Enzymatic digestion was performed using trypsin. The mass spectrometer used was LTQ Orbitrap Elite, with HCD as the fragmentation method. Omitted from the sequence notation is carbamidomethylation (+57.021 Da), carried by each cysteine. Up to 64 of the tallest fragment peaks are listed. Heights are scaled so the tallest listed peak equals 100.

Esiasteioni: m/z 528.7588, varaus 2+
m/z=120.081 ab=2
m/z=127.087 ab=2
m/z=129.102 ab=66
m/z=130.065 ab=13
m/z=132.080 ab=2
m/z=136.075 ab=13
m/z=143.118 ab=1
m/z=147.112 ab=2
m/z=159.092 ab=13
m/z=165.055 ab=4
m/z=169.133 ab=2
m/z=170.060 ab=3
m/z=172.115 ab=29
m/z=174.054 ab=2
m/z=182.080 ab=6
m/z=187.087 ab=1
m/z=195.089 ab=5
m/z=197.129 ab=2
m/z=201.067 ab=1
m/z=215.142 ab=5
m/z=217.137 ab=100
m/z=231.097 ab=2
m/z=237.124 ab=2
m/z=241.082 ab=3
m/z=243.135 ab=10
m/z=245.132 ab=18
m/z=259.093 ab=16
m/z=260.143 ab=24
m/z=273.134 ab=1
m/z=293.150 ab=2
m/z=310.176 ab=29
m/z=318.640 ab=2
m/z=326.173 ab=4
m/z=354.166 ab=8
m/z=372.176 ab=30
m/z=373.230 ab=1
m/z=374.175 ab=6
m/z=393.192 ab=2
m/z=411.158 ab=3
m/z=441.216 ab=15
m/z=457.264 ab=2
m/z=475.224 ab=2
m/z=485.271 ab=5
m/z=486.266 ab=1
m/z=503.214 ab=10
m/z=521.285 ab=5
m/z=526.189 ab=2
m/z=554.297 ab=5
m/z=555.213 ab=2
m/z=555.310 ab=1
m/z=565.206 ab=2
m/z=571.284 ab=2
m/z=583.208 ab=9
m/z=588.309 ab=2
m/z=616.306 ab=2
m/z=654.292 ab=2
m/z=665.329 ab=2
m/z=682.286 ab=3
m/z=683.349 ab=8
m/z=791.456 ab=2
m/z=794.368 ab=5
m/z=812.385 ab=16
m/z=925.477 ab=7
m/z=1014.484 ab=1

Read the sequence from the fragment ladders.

Neutral precursor mass: 1055.503 Da, from m/z 528.7588 at charge 2+.

y ladder, read from the C-terminal end, beginning with water plus a proton (19.018):
y1 182.080: +163.062 = Y
y2 310.176: +128.096 = K
y3 441.216: +131.040 = M
y4 554.297: +113.081 = L/I
y5 683.349: +129.052 = E
y6 812.385: +129.036 = E
y7 925.477: +113.092 = L/I
What remains between the final y ion and the whole peptide (MH+)? 131.03 = M

b series, N-terminal residue first, counted from a proton (1.007):
b2 245.132: +244.125 = a gap consistent with F + P, or L/I + M
b3 374.175: +129.043 = E
b4 503.214: +129.039 = E
b5 616.306: +113.092 = L/I
End of the b ladder to MH+ - H2O: 422.19 = a stretch of undetermined residues

The peptide assignment is MLEEIMKY, for which the calculated mass is 1055.503 Da. Caveat: nothing in these steps tells L from I.

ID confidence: 0.99
Assignments: 182.080 -> y1, 310.176 -> y2, 441.216 -> y3, 554.297 -> y4, 683.349 -> y5, 812.385 -> y6, 925.477 -> y7, 245.132 -> b2, 374.175 -> b3, 503.214 -> b4, 616.306 -> b5, 293.150 -> y2-NH3, 665.329 -> y5-H2O, 794.368 -> y6-H2O, 217.137 -> a2, 475.224 -> a4, 588.309 -> a5, 231.097 -> int EE-CO, 241.082 -> int EE-H2O, 243.135 -> int LE, 259.093 -> int EE, 260.143 -> int MK, 354.166 -> int LEE-H2O, 372.176 -> int LEE, 373.230 -> int IMK, 136.075 -> immonium Y